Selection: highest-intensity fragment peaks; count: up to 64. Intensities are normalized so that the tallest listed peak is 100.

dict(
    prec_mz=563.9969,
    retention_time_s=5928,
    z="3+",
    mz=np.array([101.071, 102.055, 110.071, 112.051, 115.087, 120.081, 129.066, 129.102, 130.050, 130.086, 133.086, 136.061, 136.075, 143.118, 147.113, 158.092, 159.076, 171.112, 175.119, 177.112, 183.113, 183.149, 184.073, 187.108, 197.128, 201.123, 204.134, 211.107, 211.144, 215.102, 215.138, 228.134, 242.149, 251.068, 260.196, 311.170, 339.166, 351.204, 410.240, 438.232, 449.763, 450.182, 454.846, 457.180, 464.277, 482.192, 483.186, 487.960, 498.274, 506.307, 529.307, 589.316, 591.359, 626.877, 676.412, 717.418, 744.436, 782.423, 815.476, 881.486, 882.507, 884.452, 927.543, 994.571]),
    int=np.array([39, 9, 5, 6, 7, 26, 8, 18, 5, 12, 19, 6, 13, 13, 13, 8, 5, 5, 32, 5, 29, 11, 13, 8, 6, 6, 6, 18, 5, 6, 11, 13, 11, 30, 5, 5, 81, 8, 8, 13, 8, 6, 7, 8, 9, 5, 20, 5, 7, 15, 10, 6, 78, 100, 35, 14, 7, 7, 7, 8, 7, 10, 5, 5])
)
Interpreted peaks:
175.12 → y1
529.31 → y5
449.76 → y8^2
506.31 → y9^2
591.36 → y11^2
626.88 → y12^2
676.41 → y13^2
211.11 → b2
339.17 → b3
438.23 → b4
158.09 → y1-NH3
782.42 → y7-NH3
994.57 → y9-NH3
183.11 → a2
311.17 → a3
410.24 → a4
129.07 → int AG
143.12 → int VA-CO
159.08 → int AS
171.11 → int VA
187.11 → int SV
228.13 → int VQ
242.15 → int AGL
101.07 → imm(Q)
Proposed peptide: [Gln->pyro-Glu]-QVQVAGLLVNRPASVR - 99%
Calculated mass: 1688.9686 Da
Intensity explained: 59%
Bond coverage: 8 of 15
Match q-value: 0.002
From protein: Ribulose bisphosphate carboxylase small subunit, chloroplastic (RBCS, A0A9D4YWU3)
Location: 155-170
Organism: Chlorella vulgaris
Order not shown by the fragments: Q1-V2, G6-L7, V9-R11, P12-V15

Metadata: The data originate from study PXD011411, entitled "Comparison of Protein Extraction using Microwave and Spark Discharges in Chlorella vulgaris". Source organism: Chlorella vulgaris. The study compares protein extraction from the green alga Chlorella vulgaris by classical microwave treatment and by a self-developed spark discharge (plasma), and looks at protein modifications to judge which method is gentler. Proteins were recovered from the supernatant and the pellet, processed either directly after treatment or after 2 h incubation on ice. Pellets bead-homogenised in TRIS/NaCl/TCEP buffer with CHAPS rinse; acetone precipitation, TCEP reduction, iodoacetamide alkylation, trypsin digestion, C18 stage-tip desalting; nano-LC reversed-phase C18 245 min gradient on Q Exactive, DDA Top10 HCD, label-free. Cleaved with trypsin. The instrument in this experiment was Q Exactive; ions were fragmented by HCD.